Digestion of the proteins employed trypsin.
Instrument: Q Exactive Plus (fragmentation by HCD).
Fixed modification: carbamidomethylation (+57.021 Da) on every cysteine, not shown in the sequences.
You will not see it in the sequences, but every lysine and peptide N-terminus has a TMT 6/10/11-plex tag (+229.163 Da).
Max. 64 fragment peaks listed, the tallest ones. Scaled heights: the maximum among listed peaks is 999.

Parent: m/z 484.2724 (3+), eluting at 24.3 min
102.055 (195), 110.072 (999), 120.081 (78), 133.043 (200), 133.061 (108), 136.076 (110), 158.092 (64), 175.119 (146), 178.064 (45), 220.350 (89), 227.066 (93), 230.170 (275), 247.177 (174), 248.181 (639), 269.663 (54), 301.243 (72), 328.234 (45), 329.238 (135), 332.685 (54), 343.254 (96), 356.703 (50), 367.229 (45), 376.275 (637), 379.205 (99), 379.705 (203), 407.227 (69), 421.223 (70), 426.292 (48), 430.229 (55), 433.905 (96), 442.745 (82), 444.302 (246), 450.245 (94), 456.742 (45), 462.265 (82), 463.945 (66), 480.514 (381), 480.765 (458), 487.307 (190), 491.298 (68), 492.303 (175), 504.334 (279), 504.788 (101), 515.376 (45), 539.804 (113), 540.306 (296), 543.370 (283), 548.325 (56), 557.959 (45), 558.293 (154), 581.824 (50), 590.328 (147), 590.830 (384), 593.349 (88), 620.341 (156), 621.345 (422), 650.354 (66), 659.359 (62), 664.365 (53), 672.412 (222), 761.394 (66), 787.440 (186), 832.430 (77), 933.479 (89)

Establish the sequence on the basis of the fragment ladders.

A neutral mass of 1449.795 Da follows from the precursor at m/z 484.2724 with charge 3+.

Reading from the C-terminal end, the y series starts at water plus a proton (19.018):
y1 376.275: +357.257 = K(+229.16)
y2 504.334: +128.059 = Q
y3 664.365: +160.031 = C(+57.02)
What remains between the final y ion and the whole peptide (MH+)? 786.44 = residues left unassigned

b series, read from the N-terminus, starting from a proton (1.007):
b1 343.254: +342.247 = L/I with the terminal +229.16
b2 444.302: +101.048 = T
b3 543.370: +99.068 = V
b4 672.412: +129.042 = E
b5 787.440: +115.028 = D
From the last b ion to the whole peptide (MH+ - H2O): 645.35 = residues left unassigned

Result: ITVEDCQK, 1449.790 Da (calculated). Caveat: nothing in these steps tells L from I.

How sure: very strong, 99%
Peaks accounted for:
376.28,y1
504.33,y2
664.37,y3
332.69,y3(2+)
343.25,b1
444.30,b2
543.37,b3
672.41,b4
787.44,b5
487.31,y2-NH3
426.29,b2-H2O
515.38,a3
102.06,immonium E
133.04,immonium C(cam)
230.17,cleaved tag